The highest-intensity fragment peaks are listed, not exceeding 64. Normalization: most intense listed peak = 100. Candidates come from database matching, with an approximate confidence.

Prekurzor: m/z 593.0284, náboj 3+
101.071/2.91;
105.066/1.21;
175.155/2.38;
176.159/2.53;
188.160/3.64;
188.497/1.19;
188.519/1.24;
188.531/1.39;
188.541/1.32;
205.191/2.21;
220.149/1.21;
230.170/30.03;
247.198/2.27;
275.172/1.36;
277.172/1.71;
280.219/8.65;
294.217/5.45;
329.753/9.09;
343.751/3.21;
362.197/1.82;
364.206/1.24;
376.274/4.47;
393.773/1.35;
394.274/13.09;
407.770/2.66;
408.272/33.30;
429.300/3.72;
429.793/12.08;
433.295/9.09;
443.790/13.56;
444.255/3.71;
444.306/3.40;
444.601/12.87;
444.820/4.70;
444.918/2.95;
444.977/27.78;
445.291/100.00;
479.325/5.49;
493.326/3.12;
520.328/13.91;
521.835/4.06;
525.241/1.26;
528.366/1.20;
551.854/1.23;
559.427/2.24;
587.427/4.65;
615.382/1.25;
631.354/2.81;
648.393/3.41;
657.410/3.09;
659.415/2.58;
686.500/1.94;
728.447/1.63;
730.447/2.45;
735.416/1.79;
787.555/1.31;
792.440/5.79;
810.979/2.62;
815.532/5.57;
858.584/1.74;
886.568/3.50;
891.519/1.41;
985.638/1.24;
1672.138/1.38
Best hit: (tmt)-K(tmt)VEAVGSQSGK(tmt) (very high, 99%)
Elemental formula: C69[13C]12H140N17[15N]3O23 | Error: -4.5 ppm | Intensity explained: 38% | Bonds covered: 10 of 10 | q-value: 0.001 | Protein match: Peptidyl-prolyl cis-trans isomerase (LOC115592636, A0A671YKH6) | Location: 141-151 | Organism: Sparus aurata | Stretches of unproven order: none
Annotated peaks: imm. Q (101.071) | cleaved tag (230.170) | b1^2 (294.217) | b2^2 (343.751) | y1 (376.274) | b3^2 (408.272) | y2 (433.295) | b4^2 (443.790) | b5^2 (493.326) | y3 (520.328) | b6^2 (521.835) | a1 (559.427) | b1 (587.427) | y4-17 (631.354) | y4 (648.393) | b2 (686.500) | y5 (735.416) | y6 (792.440) | b3 (815.532) | a4 (858.584) | b4 (886.568) | b5 (985.638)

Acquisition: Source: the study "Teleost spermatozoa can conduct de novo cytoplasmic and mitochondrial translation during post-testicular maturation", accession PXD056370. The origin of the sample is Sparus aurata. The study asks whether gilthead seabream spermatozoa synthesise proteins during post-testicular maturation. Germ cells and spermatozoa at successive stages (testicular haploid germ cells, intratesticular, excurrent duct and ejaculated sperm) were compared by TMT quantitative proteomics, complemented by in vitro incubation, motility assays and polysome profiling. Enzymatic digestion was performed using trypsin. Precursors were fragmented using HCD.